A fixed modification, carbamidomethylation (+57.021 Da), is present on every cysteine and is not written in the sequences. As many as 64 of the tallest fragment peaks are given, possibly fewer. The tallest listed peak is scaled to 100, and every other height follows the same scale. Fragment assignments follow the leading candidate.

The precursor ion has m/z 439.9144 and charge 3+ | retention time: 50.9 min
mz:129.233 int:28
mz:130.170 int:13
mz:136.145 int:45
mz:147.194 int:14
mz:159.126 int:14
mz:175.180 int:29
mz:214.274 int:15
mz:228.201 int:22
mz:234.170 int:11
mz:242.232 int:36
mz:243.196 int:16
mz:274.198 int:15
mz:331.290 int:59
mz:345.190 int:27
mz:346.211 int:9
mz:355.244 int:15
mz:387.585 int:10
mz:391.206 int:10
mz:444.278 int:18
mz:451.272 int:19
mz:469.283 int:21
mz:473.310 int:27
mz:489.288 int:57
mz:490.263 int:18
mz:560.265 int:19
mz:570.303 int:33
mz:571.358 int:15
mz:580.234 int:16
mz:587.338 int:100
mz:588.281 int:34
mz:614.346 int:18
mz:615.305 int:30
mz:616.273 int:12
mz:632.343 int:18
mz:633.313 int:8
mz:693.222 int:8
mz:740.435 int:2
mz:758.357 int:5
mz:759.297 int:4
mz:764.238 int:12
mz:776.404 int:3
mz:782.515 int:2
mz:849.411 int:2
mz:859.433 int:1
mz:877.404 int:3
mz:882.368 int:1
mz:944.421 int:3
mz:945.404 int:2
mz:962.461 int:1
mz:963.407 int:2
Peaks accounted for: 274.198 is y2+, 355.244 is b3+, 391.206 is internal LNY, 451.272 is b4-H2O+, 469.283 is b4+, 473.310 is y4+, 570.303 is y5-NH3+, 587.338 is y5+, 614.346 is b5-H2O+, 615.305 is b5-NH3+, 632.343 is b5+
Top candidate: QILNYVNQAVR
How sure: secure, 99%
Modifications: none
Precursor mass error: +1.0 ppm
Matched intensity: 34%
Backbone bonds with an ion: 6 of 10
Source protein: Rho guanine nucleotide exchange factor 12 (Arhgef12, Q8R4H2)
Location: 969-979
Stretches of unproven order: Q1-L3, Q8-A9, V10-R11

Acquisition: Source organism: Mus musculus. The sample: strain: Swiss; material: brain synaptic membrane fraction; time: postnatal day 15; extract: immunoprecipitation, on-bead tryptic digest. The digestion used trypsin. Instrument and fragmentation method: Orbitrap Fusion Lumos, HCD.